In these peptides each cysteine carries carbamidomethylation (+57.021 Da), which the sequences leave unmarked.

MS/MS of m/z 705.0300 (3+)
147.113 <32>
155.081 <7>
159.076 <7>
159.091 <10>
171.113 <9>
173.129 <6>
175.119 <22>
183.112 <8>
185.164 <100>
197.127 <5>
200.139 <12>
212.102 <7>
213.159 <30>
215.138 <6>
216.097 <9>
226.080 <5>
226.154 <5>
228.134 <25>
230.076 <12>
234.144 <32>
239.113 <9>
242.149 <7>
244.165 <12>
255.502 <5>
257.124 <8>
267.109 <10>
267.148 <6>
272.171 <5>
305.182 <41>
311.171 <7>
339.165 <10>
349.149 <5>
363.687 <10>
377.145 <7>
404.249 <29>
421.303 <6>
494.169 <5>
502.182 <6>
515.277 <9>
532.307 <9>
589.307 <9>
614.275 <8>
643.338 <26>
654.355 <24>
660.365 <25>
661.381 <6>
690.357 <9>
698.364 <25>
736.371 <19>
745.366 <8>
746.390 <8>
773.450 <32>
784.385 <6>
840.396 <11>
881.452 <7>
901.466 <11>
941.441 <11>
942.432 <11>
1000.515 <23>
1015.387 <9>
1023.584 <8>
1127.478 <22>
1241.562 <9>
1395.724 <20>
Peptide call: LVDNFQHEENLLQQVASK selected as M+1 (prob. 90%)
Modified residues: none | Molecular formula: C92H146N26O31 | Theoretical neutral mass: 2111.0647 Da | Source protein: E3 ubiquitin-protein ligase TRIP12 (TRIP12, Q14669) | Location: 629-646
Ion assignments: 147.113 y1, 159.076 int(AS), 171.113 int(VA), 185.164 a2, 200.139 int(NL-CO), 213.159 b2, 228.134 int(NL), 230.076 int(DN), 234.144 y2, 239.113 int(HE-CO), 242.149 int(LQ), 257.124 int(QQ), 267.109 int(HE), 305.182 y3, 377.145 int(DNF), 404.249 y4, 515.277 y5-NH3, 532.307 y5, 643.338 y6-NH3, 660.365 y6, 698.364 y12^2, 773.450 y7, 1395.724 y12

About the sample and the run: The sample originates from Homo sapiens. Recorded for this sample: material: colon mucosa biopsy (sigmoid); clinical group: healthy control; method: nanoLC C18, Q Exactive Plus, positive DDA, label-free. Digest: trypsin. Frag. method: HCD.